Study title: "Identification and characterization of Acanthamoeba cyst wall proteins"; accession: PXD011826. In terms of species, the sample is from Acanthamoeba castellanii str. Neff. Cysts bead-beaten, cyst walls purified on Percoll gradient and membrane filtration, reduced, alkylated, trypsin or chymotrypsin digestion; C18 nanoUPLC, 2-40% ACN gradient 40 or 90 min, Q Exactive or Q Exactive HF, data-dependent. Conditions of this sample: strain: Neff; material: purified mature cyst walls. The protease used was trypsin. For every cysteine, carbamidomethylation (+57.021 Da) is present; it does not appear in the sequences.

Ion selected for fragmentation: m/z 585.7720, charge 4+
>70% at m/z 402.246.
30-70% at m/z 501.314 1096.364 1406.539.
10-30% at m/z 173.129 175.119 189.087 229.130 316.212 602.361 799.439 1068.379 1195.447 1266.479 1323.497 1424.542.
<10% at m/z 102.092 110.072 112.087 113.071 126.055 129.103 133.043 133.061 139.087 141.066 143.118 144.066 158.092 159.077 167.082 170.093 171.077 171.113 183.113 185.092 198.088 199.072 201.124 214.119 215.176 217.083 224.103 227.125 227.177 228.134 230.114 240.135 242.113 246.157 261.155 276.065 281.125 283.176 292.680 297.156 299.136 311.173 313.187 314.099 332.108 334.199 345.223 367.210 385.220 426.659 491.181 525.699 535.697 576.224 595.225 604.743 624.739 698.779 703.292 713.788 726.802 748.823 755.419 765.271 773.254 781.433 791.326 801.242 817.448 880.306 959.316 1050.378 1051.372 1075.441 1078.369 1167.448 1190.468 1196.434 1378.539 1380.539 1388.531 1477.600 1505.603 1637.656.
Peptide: DTDCN[Deamidated]GHGTHVAGTVGGTTVGVAR (fairly high)
Elemental formula: C93H150N32O37S
Monoisotopic mass: 2339.0560 Da
Precursor error: +1.2 ppm
Share of listed intensity explained: 75%
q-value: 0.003
Protein: Peptidase S8 and S53 subtilisin kexin sedolisin, putative (ACA1_223330, L8GSQ9)
Organism: Acanthamoeba castellanii
Neutral mass: 2339.059 Da
Interpreted peaks:
y1	175.119
y2	246.157
y3	345.223
y4	402.246
y5	501.314
y6	602.361
y9	817.448
b2	217.083
b3	332.108
b7	801.242
b9	959.316
b10	1096.364
b11	1195.447
b12	1266.479
b13	1323.497
b14	1424.542
b17	1637.656
y1-NH3	158.092
y2-NH3	229.130
y4-NH3	385.220
y6-H2O++	292.680
y9-H2O	799.439
b2-H2O	199.072
b3-H2O	314.099
b10-H2O	1078.369
b12-H2O++	624.739
b14-H2O	1406.539
b15-H2O	1505.603
a2	189.087
a7	773.254
a10	1068.379
a11	1167.448
internal GT-H2O	141.066
internal VA-CO	143.118
internal GT	159.077
internal VA	171.113
internal TV-CO	173.129
internal TV-H2O	183.113
internal TV	201.124
internal VGG	214.119
internal VAG	228.134
internal AGT	230.114
internal DC	276.065
Imm-H	110.072
Imm-R-NH3	112.087
Imm-C(cam)	133.043